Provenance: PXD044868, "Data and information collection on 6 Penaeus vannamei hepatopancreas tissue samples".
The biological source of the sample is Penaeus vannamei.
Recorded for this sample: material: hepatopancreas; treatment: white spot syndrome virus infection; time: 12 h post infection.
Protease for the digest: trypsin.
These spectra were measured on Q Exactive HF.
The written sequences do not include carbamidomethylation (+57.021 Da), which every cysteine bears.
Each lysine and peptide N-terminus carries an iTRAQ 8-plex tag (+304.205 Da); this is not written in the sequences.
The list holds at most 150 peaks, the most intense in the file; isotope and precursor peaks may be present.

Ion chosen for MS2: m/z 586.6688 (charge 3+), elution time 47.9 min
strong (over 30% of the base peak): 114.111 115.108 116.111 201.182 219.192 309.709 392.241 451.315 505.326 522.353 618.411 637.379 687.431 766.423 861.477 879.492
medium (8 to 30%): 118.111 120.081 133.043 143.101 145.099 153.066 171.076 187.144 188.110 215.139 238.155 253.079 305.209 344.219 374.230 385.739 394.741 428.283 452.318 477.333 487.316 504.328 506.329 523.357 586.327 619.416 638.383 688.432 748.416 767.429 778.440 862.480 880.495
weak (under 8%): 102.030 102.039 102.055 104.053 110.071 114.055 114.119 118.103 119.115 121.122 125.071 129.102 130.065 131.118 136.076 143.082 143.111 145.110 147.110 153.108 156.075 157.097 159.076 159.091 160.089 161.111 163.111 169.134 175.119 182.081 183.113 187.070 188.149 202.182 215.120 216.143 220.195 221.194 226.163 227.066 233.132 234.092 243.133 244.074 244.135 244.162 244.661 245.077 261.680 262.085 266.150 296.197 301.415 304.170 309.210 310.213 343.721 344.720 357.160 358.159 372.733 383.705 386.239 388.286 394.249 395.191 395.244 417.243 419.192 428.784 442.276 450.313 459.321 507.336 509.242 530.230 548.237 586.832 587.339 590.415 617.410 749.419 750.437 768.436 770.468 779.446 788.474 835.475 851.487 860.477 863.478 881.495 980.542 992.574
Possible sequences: {"SILCTIEDAK": "firm, 99%"}
Modified residues: only the fixed ones | Calculated mass: 1756.9854 Da | Precursor mass error: -0.5 ppm | Explained intensity: 63% | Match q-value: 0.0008 | Source protein: Elongation factor 1-beta (C7M84_016369, A0A3R7Q0U5) | Residues: 182-191
Ion assignments:
| m/z | ion |
|---|---|
| 102.055 | Imm-E |
| 114.111 | reporter |
| 114.119 | reporter |
| 115.108 | reporter |
| 116.111 | reporter |
| 118.103 | reporter |
| 118.111 | reporter |
| 119.115 | reporter |
| 121.122 | reporter |
| 133.043 | Imm-C(cam) |
| 159.076 | int. DA-CO |
| 187.070 | int. DA |
| 187.144 | int. TI-CO |
| 188.149 | int. TI-CO M+1 |
| 215.139 | int. TI |
| 216.143 | int. TI M+1 |
| 226.163 | y1++ |
| 227.066 | int. ED-H2O |
| 243.133 | int. IE |
| 244.074 | int. CT-H2O |
| 245.077 | int. ED |
| 261.680 | y2++ |
| 262.085 | int. CT |
| 305.209 | intact tag |
| 358.159 | int. IED |
| 392.241 | b1 |
| 451.315 | y1 |
| 452.318 | y1 M+1 |
| 477.333 | a2 |
| 487.316 | b2-H2O |
| 505.326 | b2 |
| 506.329 | b2 M+1 |
| 507.336 | b2 M+2 |
| 522.353 | y2 |
| 523.357 | y2 M+1 |
| 590.415 | a3 |
| 618.411 | b3 |
| 619.416 | b3 M+1 |
| 637.379 | y3 |
| 638.383 | y3 M+1 |
| 748.416 | y4-H2O |
| 749.419 | y4-H2O M+1 |
| 766.423 | y4 |
| 767.429 | y4 M+1 |
| 768.436 | y4 M+2 |
| 778.440 | b4 |
| 779.446 | b4 M+1 |
| 851.487 | a5 |
| 861.477 | b5-H2O |
| 862.480 | b5-H2O M+1 |
| 863.478 | b5-H2O M+2 |
| 879.492 | b5 |
| 880.495 | b5 M+1 |
| 881.495 | b5 M+2 |
| 992.574 | b6 |